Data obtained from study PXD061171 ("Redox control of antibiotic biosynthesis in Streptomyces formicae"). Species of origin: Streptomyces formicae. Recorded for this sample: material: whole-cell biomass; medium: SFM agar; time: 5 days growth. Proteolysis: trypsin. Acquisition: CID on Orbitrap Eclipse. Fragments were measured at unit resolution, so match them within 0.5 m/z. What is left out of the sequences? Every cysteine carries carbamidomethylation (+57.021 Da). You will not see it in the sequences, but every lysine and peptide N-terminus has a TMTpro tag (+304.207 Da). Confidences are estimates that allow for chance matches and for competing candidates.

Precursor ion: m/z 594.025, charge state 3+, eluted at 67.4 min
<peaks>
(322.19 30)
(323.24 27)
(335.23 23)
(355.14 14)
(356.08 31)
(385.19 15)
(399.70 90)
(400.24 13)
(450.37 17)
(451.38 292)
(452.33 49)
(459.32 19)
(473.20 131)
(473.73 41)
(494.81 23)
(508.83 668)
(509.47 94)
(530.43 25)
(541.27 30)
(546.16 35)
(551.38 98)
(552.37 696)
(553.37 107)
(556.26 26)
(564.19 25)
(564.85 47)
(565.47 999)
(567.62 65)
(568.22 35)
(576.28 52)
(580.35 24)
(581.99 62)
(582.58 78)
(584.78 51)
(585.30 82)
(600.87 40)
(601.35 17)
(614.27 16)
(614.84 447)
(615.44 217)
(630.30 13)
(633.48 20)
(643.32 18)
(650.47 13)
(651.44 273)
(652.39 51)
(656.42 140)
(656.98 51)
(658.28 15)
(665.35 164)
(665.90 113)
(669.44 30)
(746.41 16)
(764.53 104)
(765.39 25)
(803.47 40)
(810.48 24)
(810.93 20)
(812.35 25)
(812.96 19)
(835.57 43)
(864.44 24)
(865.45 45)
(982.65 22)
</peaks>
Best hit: QVHEFALVTK 0.99
Modified residues: only the fixed ones; Formula: C70[13C]14H136N16[15N]4O21; Organism: Streptomyces formicae
Explained peaks: b7^2+ at 565.47 | y2 at 552.37 | b6^2+ at 508.83 | b8^2+ at 614.84 | y1 at 451.38 | y3 at 651.44 | b9^2+ at 665.35 | b9-H2O^2+ at 656.42 | b5^2+ at 473.20 | y2 M+1 at 553.37 | y4 at 764.53 | b4^2+ at 399.70 | y1 M+1 at 452.33 | y5 at 835.57 | b3 at 669.44 | y4 M+1 at 765.39 | y6 at 982.65